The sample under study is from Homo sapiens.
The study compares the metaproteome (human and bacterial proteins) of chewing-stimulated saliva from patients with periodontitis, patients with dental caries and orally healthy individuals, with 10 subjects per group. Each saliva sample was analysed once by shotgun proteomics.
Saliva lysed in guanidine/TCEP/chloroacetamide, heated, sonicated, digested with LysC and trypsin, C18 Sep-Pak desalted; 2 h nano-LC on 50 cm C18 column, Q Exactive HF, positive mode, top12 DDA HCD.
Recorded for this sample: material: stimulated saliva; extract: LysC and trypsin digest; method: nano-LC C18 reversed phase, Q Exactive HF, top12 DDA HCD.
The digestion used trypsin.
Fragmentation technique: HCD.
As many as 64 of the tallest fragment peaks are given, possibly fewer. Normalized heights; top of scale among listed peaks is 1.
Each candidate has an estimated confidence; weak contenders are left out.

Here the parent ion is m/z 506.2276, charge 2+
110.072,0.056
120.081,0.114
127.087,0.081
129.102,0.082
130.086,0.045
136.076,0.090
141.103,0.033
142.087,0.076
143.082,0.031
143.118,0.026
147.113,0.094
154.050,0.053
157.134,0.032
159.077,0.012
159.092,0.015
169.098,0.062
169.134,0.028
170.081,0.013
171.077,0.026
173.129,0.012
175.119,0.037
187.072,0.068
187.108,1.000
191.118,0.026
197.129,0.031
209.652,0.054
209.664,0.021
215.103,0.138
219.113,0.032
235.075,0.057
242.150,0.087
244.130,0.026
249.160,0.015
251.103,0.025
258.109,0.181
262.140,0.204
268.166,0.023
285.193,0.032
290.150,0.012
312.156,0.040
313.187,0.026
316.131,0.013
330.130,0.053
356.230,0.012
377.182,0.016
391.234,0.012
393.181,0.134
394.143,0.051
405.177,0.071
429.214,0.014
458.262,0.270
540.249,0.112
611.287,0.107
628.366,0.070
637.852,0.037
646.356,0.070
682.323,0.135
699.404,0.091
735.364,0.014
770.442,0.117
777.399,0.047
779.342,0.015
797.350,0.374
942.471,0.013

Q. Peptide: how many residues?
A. Peptide length = 9 residues.

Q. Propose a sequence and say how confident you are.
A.
#1 DVDAAFMN[Deamidated]K 0.99

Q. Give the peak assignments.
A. a2 187.108; y7 797.350; y2 262.140; DAA internal 258.109; b2 215.103; y6 682.323; y3 393.181; imm(F) 120.081; y4 540.249; y5 611.287; y1 147.113; y1-H2O 129.102; DAAF internal 405.177; DA internal 187.072; b3 330.130; FMN[Deamidated] internal 394.143; y1-NH3 130.086; AF internal 219.113; AA internal 143.082; y2-H2O 244.130; AF-CO internal 191.118; y7-H2O 779.342; DA-CO internal 159.077; AAF internal 290.150